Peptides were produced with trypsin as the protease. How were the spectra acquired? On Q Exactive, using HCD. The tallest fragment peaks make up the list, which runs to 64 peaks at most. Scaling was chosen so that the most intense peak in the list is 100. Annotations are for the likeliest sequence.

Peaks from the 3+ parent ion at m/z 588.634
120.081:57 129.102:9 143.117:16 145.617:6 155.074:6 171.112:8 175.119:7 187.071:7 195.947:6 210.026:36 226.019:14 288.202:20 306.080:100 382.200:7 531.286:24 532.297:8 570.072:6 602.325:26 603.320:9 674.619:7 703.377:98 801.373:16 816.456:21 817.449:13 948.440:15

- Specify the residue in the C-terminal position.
  Arginine, symbol R.

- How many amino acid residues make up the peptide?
  Residues: 16.

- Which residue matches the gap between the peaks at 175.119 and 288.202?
  Gap 113.083: leucine or isoleucine (L/I), residue mass 113.084.

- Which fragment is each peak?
  703.38 -> y6 | 120.08 -> immonium F | 602.33 -> y5 | 531.29 -> y4 | 816.46 -> y7 | 288.20 -> y2 | 801.37 -> b8 | 143.12 -> a2 | 948.44 -> b9 | 171.11 -> b2 | 175.12 -> y1

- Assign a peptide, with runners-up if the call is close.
  AVDKDQSGFITANELR
Probability: 0.99